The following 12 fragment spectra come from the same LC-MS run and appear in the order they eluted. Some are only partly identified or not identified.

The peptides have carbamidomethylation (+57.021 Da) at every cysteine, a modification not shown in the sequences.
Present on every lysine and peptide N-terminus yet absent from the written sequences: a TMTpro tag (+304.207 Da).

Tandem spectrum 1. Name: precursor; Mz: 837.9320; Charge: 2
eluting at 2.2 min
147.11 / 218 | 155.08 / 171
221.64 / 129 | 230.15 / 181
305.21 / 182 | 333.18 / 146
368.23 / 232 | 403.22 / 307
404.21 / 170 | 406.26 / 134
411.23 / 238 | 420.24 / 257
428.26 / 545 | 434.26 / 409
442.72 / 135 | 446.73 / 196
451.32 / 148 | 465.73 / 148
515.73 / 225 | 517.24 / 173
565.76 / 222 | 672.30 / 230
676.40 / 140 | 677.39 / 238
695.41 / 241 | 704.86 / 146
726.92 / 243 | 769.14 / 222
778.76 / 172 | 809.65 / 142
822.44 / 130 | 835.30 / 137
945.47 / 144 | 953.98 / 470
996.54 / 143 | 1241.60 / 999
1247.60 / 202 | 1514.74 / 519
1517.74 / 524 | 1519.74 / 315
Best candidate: EPCGGQNTVPGVR
Confidence: tentative
Interpreted peaks:
ion	m/z
cleaved tag	305.21
a1	406.26
y4-NH3	411.23
y4	428.26
b1	434.26
y12	1241.60
b9	1247.60

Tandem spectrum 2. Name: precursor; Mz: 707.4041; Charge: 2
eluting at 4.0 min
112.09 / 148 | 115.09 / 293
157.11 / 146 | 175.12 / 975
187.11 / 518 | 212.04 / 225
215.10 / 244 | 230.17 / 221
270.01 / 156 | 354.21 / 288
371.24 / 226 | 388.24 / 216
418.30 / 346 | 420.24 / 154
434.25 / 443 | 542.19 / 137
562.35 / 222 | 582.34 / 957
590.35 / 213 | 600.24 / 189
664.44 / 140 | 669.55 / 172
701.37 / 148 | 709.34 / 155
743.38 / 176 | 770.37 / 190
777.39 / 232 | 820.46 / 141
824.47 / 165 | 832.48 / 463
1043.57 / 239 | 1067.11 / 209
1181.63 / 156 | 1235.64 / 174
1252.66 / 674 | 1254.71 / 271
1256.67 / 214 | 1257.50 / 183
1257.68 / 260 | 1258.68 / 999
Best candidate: EGVLEPNPVR
Confidence: confident
Order taken from the database: G2-V3, L4-E5, P6-N7, P8-V9
Interpreted peaks:
ion	m/z
Imm-R-NH3	112.09
y1-H2O	157.11
y1	175.12
y3-NH3	354.21
y3	371.24
b1	434.25
a3	562.35
y5	582.34
b3	590.35
y7	824.47
b5	832.48
b7	1043.57

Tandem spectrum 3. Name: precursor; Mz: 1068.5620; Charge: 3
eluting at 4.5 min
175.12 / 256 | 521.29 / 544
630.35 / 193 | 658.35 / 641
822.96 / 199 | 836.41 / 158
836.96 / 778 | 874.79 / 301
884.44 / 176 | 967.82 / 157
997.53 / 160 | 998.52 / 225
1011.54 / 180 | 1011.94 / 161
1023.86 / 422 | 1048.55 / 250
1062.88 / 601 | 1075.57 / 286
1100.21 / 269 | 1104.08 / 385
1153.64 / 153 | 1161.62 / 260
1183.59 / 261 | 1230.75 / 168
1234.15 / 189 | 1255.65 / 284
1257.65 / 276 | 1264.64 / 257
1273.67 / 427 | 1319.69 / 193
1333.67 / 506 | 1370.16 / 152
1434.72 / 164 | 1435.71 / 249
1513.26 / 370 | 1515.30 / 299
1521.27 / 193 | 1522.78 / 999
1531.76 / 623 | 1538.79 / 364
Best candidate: TDHPEIGEGKPTPALSEEASSSSIR
Confidence: fairly confident
Order taken from the database: T1-D2, P4-E5, G9-K10, P13-E17, E18-I24
Interpreted peaks:
ion	m/z
y1	175.12
b2	521.29
a3	630.35
b3	658.35
y8	836.41
b10²⁺	836.96
b5	884.44
b6	997.53
b14-NH3²⁺	1011.54
prec-NH3³⁺	1062.88
y18²⁺	1075.57
y19²⁺	1104.08
b8	1183.59
y22-H2O²⁺	1264.64
y22²⁺	1273.67
b20-NH3²⁺	1319.69
y13	1333.67
y14	1434.72
y14 isotope	1435.71
b24²⁺	1515.30
y15	1531.76

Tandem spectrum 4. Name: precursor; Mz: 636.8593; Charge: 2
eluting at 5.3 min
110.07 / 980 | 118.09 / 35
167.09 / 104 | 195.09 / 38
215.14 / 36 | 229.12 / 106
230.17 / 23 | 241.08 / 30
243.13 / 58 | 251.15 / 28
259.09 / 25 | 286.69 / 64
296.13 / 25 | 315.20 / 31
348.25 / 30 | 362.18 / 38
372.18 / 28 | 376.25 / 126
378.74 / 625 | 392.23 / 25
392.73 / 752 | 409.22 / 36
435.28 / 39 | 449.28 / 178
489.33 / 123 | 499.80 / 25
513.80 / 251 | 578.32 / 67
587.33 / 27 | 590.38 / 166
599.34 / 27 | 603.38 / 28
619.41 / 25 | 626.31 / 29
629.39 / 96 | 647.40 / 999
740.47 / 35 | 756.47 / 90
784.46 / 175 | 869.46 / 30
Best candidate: not identified

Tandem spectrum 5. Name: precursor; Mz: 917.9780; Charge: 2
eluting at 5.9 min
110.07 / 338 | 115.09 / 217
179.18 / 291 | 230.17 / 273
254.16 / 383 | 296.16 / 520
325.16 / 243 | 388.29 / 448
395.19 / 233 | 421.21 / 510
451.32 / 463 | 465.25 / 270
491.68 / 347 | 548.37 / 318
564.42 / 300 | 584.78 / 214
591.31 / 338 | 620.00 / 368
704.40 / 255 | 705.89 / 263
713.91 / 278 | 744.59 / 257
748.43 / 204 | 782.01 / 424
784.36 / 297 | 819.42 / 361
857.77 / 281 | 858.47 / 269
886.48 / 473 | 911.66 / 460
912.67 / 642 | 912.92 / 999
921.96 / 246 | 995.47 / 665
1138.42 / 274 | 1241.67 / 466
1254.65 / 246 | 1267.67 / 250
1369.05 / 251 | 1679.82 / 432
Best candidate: NGDIDYCELK
Confidence: fairly confident
Order taken from the database: N1-D3, Y6-E8
Interpreted peaks:
ion	m/z
y1	451.32
y2	564.42
b3	591.31
b4	704.40
b5	819.42

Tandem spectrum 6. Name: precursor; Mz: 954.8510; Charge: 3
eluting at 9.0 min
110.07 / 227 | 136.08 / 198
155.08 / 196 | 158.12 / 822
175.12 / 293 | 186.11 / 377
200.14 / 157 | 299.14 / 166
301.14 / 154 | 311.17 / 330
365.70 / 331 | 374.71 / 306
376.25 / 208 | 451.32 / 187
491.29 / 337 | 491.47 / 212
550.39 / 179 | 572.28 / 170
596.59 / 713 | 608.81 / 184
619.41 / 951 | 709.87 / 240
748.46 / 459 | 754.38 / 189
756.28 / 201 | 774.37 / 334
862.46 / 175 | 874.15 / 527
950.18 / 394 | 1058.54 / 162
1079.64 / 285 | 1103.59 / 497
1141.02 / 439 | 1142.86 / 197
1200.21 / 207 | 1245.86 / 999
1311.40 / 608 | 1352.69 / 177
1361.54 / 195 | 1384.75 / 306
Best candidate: ADGTVNQIEGEATPVNLTEPAK
Confidence: fairly confident
Order taken from the database: D2-N6, Q7-I8, E9-T18, P20-A21
Interpreted peaks:
ion	m/z
b1	376.25
y1	451.32
y3	619.41
y4	748.46
b6	862.46
b8	1103.59

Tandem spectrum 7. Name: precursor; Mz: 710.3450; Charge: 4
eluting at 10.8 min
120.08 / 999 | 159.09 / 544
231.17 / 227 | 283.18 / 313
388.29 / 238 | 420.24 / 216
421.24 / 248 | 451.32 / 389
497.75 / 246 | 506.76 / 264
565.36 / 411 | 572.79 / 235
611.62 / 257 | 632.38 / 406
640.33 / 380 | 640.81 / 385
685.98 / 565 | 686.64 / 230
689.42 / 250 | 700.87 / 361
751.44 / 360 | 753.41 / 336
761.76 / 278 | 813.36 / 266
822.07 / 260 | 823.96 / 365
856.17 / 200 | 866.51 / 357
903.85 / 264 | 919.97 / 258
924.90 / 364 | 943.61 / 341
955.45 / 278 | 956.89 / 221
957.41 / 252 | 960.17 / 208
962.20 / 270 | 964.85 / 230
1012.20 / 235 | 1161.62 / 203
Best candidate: DVLGM[+15.9949]AQDEM[+15.9949]AQAFEDWNK
Confidence: fairly confident
Order taken from the database: V2-G4, M5-D16
Interpreted peaks:
ion	m/z
Imm-F	120.08
Imm-W	159.09
y2²⁺	283.18
b1	420.24
y1	451.32
y2	565.36
b4	689.42
y3	751.44

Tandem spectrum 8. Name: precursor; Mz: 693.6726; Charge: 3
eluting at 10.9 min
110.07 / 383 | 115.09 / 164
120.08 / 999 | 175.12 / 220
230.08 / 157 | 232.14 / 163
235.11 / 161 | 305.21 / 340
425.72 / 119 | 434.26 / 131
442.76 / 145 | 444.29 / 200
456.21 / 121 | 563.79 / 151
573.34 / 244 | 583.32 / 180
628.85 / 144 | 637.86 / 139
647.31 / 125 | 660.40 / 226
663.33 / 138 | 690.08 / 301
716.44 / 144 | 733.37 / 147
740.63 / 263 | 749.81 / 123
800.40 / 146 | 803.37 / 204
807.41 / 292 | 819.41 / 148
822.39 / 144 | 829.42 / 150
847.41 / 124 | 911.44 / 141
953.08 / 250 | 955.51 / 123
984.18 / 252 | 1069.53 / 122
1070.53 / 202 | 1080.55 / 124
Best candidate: EM[+15.9949]TDGGVDFSFEVIGR
Confidence: fairly confident
Order taken from the database: M2-V7, D8-F11, V13-I14
Interpreted peaks:
ion	m/z
Imm-F	120.08
y1	175.12
internal DGG	230.08
y2	232.14
cleaved tag	305.21
b1	434.26
y4	444.29
y5	573.34
b4-CH4SO	733.37
b6-CH4SO	847.41
y9	1069.53

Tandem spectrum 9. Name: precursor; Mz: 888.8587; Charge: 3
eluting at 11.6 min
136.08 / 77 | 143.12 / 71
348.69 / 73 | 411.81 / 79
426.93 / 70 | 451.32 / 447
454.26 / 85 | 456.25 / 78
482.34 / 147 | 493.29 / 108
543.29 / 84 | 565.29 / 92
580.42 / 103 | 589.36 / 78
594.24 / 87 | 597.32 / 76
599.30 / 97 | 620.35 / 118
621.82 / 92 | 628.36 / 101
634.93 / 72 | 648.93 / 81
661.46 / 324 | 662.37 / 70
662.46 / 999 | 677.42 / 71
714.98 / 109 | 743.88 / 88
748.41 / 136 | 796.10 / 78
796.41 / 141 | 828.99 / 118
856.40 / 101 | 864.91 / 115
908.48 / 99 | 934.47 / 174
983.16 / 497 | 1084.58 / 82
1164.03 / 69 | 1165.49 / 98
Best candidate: KIILTYFAPTPEACK
Confidence: tentative
Interpreted peaks:
ion	m/z
Imm-Y	136.08
y1	451.32
b3²⁺	482.34
y5	908.48

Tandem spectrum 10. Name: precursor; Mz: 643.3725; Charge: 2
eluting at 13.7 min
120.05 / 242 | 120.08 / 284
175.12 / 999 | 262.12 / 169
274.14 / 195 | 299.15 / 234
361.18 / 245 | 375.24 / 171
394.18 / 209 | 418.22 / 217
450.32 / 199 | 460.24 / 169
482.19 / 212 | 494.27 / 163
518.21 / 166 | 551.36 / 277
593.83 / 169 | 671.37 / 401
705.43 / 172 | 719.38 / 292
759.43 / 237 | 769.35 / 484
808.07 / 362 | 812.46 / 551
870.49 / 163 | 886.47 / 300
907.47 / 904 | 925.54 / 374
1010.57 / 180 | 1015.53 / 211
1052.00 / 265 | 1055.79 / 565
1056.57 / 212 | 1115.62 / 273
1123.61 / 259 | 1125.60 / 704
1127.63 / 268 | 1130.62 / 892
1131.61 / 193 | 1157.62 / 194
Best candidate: VFNFLWR
Confidence: fairly confident
Order taken from the database: V1-F2, N3-F4
Interpreted peaks:
ion	m/z
Imm-F	120.08
y1	175.12
b2	551.36
b4	812.46
b5	925.54

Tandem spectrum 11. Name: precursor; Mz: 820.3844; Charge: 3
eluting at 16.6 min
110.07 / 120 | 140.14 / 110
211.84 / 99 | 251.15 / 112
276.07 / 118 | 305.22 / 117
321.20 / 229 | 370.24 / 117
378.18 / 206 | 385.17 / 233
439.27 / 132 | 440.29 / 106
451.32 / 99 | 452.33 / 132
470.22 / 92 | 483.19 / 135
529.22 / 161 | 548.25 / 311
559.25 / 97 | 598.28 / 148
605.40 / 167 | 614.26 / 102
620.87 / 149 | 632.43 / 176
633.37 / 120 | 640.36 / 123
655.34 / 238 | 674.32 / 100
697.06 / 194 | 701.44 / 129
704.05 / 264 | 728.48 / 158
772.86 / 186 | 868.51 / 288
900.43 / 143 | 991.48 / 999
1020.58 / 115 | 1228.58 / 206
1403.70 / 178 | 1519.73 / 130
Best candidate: no peptide assigned

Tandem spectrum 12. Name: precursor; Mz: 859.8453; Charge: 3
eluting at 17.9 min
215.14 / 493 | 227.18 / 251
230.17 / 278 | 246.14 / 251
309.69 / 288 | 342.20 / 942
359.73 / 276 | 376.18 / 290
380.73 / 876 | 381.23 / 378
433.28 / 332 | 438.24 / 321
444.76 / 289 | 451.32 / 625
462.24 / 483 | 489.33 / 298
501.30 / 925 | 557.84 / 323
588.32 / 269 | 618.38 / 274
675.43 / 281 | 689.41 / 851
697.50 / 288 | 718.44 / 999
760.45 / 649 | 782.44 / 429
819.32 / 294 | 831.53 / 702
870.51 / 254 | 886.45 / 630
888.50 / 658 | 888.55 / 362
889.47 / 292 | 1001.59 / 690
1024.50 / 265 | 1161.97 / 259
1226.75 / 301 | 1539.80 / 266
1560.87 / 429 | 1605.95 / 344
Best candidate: ALEAAQIIIDVLQLPM[+15.9949]SK
Confidence: fairly confident
Order taken from the database: A1-L2, I8-L14, P15-S17
Interpreted peaks:
ion	m/z
internal IID	342.20
y1	451.32
b2	489.33
b3	618.38
b4	689.41
y4-CH4SO	718.44
b5	760.45
y4	782.44
y5-CH4SO	831.53
b6-H2O	870.51
b6	888.50
b7	1001.59

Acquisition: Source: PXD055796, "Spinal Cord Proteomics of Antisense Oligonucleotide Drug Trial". The sample analysed here came from Homo sapiens. Conditions of this sample: run type: fraction series; material: spinal cord tissue; extract: high-pH reversed-phase peptide fraction; fraction: 55. The protease used was trypsin. For these measurements the instrument was Orbitrap Astral and fragmentation was done by HCD.